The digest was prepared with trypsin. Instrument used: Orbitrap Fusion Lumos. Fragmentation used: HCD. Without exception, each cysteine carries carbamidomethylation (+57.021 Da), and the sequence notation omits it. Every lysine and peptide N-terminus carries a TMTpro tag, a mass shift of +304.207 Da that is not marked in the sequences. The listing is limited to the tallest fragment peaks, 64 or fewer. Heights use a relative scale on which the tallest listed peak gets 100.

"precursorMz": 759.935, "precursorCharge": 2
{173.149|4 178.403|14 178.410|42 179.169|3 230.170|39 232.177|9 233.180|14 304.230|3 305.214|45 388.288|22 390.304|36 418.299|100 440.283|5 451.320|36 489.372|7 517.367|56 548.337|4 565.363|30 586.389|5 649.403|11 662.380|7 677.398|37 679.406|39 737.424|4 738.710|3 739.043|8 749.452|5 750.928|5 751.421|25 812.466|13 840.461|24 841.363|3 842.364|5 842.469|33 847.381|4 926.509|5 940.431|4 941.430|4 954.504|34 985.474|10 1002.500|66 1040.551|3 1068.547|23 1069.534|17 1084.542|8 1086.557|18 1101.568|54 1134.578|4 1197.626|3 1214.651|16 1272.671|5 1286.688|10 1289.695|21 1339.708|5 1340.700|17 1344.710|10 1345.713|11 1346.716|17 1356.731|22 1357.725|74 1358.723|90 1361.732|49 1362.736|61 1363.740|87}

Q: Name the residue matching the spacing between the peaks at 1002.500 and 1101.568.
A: That is a gap of 99.068, so it matches valine (V) (residue mass 99.068).

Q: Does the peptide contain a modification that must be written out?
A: No modification to report.

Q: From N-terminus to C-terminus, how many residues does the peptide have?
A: A total of 7 residues.

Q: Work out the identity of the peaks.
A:
451.320: y1 +K
565.363: y2 +N
679.406: y3 +N
842.469: y4 +Y
1002.500: y5 +C
1101.568: y6 +V
418.299: b1 +L
517.367: b2 +V
677.398: b3 +C
840.461: b4 +Y
954.504: b5 +N
1068.547: b6 +N
548.337: y2-NH3
662.380: y3-NH3
985.474: y5-NH3
1084.542: y6-NH3
390.304: a1
489.372: a2
649.403: a3
812.466: a4
926.509: a5
1040.551: a6
750.928: p-H2O++
751.421: p-NH3++
305.214: whole tag

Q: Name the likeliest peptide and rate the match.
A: LVCYNNK
Posterior probability: 99%

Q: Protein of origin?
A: Junctional adhesion molecule A (F11R, Q9Y624), residues 72 to 78.